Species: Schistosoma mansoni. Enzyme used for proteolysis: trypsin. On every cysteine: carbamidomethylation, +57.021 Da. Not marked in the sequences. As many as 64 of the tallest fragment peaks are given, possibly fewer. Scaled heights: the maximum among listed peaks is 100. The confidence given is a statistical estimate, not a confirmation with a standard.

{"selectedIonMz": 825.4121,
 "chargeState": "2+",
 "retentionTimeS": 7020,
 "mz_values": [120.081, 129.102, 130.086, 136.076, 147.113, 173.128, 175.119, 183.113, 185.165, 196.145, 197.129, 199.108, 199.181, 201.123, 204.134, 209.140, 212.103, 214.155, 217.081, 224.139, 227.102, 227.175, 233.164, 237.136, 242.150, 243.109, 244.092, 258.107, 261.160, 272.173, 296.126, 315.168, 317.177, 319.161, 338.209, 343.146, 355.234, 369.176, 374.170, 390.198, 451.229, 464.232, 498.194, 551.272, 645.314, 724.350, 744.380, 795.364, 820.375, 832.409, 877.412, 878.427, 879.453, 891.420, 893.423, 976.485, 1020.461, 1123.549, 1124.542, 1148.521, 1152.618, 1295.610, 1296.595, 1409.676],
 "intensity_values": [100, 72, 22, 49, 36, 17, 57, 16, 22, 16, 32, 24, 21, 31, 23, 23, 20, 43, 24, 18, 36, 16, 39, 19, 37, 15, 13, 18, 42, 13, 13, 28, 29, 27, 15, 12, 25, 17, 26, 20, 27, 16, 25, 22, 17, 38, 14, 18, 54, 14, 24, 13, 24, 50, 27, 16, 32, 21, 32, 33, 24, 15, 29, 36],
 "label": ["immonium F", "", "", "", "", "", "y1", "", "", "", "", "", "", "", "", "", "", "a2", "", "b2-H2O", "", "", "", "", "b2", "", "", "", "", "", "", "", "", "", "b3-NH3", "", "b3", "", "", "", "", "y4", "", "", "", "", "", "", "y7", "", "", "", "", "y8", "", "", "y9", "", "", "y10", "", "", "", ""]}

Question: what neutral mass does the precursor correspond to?
Computed: 1648.810 Da. Method: (m/z − 1.00728) × 2.

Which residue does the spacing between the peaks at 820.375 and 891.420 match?
It works out to 71.045, which fits alanine (A) (residue mass 71.037).

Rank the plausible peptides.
{"QLLFQEAPVCTMGR": 0.99}

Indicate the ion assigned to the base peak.
The peak at m/z 120.081 comes from immonium F, that is, the immonium ion of phenylalanine.